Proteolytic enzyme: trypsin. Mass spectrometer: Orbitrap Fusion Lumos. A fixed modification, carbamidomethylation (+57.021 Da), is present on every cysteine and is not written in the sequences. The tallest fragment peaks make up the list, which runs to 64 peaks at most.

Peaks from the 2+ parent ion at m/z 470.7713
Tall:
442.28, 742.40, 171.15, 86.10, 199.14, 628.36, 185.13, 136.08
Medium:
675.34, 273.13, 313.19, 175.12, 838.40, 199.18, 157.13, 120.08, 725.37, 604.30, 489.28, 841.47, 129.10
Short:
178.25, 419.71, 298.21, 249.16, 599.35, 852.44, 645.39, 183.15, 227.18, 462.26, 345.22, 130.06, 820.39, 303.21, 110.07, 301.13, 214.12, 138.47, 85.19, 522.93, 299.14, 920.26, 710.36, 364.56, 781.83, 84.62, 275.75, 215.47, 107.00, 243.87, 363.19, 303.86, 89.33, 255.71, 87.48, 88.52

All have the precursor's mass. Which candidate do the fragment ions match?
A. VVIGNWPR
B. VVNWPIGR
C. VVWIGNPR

Candidate B. b and y ions matched to peaks: 4 for A, 8 for B and 4 for C.

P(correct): 99%
Interpreted peaks: immonium L/I (86.10), a2 (171.15), y1 (175.12), b2 (199.14), internal VN (214.12), internal NW-CO (273.13), internal NW (301.13), b3 (313.19), y3 (345.22), y6-NH3²⁺ (363.19), y4 (442.28), p-NH3²⁺ (462.26), y5 (628.36), y6-NH3 (725.37), y6 (742.40), y7 (841.47)